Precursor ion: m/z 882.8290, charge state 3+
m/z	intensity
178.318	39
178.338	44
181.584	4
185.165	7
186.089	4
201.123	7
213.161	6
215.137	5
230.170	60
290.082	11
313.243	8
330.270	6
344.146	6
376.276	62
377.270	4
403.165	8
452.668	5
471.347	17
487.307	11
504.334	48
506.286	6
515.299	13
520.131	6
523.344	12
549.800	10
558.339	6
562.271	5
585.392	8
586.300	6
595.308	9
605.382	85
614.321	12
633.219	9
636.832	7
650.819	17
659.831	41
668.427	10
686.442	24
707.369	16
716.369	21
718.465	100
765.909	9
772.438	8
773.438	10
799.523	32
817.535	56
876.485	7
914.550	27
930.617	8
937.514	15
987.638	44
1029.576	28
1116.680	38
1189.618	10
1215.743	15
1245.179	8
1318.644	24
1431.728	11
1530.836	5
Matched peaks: 376.276 is y1, 504.334 is y2, 605.382 is y3, 718.465 is y4, 817.535 is y5, 930.617 is y6, 987.638 is y7, 1116.680 is y8, 1215.743 is y9, 471.347 is b2, 585.392 is b4, 686.442 is b5, 799.523 is b6, 914.550 is b7, 1029.576 is b8, 1189.618 is b9, 595.308 is b9++, 1318.644 is b10, 659.831 is b10++, 1431.728 is b11, 716.369 is b11++, 765.909 is b12++, 487.307 is y2-NH3, 668.427 is b5-H2O, 506.286 is b8-H2O++, 586.300 is b9-H2O++, 650.819 is b10-H2O++, 707.369 is b11-H2O++, 330.270 is a1, 185.165 is internal-LV-CO, 213.161 is internal-LV, 215.137 is internal-TI, 290.082 is internal-C(+57.02)E, 344.146 is internal-IDD, 403.165 is internal-C(+57.02)EL, 520.131 is internal-DDC(+57.02)E, 230.170 is intact tag
Best hit: K(+229.16)LGGTIDDC(+57.02)ELVEGLVLTQK(+229.16) [very likely, 90%]; alternatively (+229.16)-KLGGTIDDC(+57.02)ELVEGLVLTQK(+229.16) [long shot, 10%]
Positional isomers that this scan does not fully resolve.
Error: -2.4 ppm | Intensity explained: 79% | Bond coverage: 17 of 19 | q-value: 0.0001 | Protein: T-complex protein 1 subunit delta (CCT4, P50991) | Protein positions: 213-232 | Species: Homo sapiens | Precursor neutral mass: 2645.465 Da | Stretches of unproven order: K1-L2

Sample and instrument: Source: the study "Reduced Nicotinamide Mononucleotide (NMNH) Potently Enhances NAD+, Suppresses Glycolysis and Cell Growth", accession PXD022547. organism=Homo sapiens. Recorded for this sample: material: cultured cells. Digest: trypsin. Instrument used: Orbitrap Fusion Lumos. Fragmentation used: HCD.